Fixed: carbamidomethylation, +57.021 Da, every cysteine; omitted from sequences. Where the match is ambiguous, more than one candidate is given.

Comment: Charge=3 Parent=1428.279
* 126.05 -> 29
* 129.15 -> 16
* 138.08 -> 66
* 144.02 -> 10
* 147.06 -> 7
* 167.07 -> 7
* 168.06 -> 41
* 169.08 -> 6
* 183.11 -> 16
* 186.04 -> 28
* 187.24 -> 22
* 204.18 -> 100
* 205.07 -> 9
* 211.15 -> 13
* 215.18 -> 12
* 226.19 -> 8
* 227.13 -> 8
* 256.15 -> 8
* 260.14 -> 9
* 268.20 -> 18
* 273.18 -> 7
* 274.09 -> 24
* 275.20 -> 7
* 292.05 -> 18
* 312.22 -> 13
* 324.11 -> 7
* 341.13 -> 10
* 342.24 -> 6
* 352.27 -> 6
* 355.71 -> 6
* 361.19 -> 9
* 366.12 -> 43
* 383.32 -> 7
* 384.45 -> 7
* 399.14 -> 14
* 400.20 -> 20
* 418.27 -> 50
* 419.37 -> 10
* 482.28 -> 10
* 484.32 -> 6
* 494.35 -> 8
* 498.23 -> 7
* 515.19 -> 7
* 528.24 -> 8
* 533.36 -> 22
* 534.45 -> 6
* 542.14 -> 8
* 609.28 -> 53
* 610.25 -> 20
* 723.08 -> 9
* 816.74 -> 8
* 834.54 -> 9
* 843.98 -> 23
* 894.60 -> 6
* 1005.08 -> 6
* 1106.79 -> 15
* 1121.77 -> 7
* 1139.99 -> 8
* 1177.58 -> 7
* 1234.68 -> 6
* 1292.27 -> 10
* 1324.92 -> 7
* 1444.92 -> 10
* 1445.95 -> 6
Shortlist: unknown
Measured neutral mass: 4281.815 Da

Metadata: Organism: Homo sapiens. The sample: material: fresh frozen brain tissue; clinical group: normal brain. Mass spectrometer: Orbitrap Fusion Lumos. Expect fragment mass errors of up to 0.5 m/z.